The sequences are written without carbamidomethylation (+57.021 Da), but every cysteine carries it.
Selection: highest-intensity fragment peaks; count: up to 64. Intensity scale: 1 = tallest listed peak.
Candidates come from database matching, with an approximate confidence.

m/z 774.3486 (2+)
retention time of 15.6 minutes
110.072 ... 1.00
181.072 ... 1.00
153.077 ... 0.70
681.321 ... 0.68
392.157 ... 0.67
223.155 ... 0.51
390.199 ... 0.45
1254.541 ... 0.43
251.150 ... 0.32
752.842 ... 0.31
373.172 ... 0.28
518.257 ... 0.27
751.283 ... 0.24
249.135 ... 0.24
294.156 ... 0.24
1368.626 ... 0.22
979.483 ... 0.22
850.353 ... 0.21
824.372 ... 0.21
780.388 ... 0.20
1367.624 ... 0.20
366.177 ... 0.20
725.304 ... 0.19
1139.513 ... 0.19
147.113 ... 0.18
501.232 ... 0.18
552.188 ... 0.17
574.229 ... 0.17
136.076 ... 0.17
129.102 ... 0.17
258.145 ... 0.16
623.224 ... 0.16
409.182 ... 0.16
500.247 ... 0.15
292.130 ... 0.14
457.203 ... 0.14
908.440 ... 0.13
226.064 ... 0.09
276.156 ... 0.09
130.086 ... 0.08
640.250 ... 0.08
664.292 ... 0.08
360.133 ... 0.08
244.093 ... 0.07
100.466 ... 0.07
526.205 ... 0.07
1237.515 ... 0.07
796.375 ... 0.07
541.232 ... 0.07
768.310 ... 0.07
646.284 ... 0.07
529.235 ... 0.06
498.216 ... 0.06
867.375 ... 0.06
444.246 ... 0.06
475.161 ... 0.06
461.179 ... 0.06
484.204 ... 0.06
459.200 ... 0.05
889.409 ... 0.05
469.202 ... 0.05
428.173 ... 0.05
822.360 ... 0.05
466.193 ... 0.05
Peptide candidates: {"(+43.01)-HIDCAQVYQNEK": "90%"}
Precursor mass error: -0.5 ppm
Intensity explained: 67%
Cleavages seen: 11 of 11
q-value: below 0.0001
Protein's organism: Mus musculus
Peak assignments: 110.072 (imm(H)) | 129.102 (y1-H2O) | 130.086 (y1-NH3) | 136.076 (imm(Y)) | 147.113 (y1) | 153.077 (a1) | 181.072 (b1) | 244.093 (internal NE) | 258.145 (y2-H2O) | 276.156 (y2) | 292.130 (internal YQ) | 294.156 (b2) | 360.133 (internal CAQ) | 373.172 (y3-NH3) | 390.199 (y3) | 409.182 (b3) | 459.200 (internal CAQV) | 475.161 (internal DCAQ) | 500.247 (y4-H2O) | 501.232 (y4-NH3) | 518.257 (y4) | 640.250 (b5) | 664.292 (y5-NH3) | 681.321 (y5) | 751.283 (b6-NH3) | 768.310 (b6) | 780.388 (y6) | 850.353 (b7-NH3) | 867.375 (b7) | 908.440 (y7) | 979.483 (y8) | 1139.513 (y9) | 1237.515 (y10-NH3) | 1254.541 (y10) | 1367.624 (y11) | 1368.626 (y11 M+1)

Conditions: Species: Mus musculus. Conditions of this sample: strain: NIH3T3; material: cell lysate; extract: biotinylated 20(S)-hydroxycholesterol probe pulldown. Protease used: trypsin. Fragment ions were generated by HCD.